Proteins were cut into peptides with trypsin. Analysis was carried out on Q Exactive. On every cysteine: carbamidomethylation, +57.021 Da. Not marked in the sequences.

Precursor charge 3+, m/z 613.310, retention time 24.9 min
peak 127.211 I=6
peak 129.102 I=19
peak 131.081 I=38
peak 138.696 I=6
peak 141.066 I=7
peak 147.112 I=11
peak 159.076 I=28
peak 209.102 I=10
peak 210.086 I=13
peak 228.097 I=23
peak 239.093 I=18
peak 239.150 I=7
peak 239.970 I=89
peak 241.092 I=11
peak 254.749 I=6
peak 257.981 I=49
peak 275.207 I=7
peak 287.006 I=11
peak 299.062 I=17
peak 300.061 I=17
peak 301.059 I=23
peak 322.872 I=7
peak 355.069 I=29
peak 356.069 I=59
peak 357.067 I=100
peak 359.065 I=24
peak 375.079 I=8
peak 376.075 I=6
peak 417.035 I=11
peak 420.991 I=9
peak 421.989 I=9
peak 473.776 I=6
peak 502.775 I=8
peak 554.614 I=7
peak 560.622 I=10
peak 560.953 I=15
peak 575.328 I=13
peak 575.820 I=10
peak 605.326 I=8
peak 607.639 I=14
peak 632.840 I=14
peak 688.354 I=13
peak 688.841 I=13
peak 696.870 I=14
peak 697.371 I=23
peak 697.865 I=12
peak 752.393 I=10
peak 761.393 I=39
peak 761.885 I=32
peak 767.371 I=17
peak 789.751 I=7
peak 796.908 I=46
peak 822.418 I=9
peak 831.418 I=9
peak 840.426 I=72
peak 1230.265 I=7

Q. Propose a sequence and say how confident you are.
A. GTSAEQDNRFSNKQKK - 0.99

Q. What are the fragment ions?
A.
* 147.11 = y1 +K
* 275.21 = y2 +K
* 575.33 = y9(2+)
* 632.84 = y10(2+) +D
* 696.87 = y11(2+) +Q
* 761.39 = y12(2+) +E
* 796.91 = y13(2+) +A
* 840.43 = y14(2+) +S
* 560.62 = y14(3+)
* 159.08 = b2 +GT
* 129.10 = y1-H2O
* 688.35 = y11-NH3(2+)
* 752.39 = y12-H2O(2+)
* 831.42 = y14-H2O(2+)
* 141.07 = b2-H2O
* 228.10 = b3-H2O
* 131.08 = a2
* 607.64 = precursor-NH3(3+)
* 560.95 = y14(3+) iso1
* 697.37 = y11(2+) iso1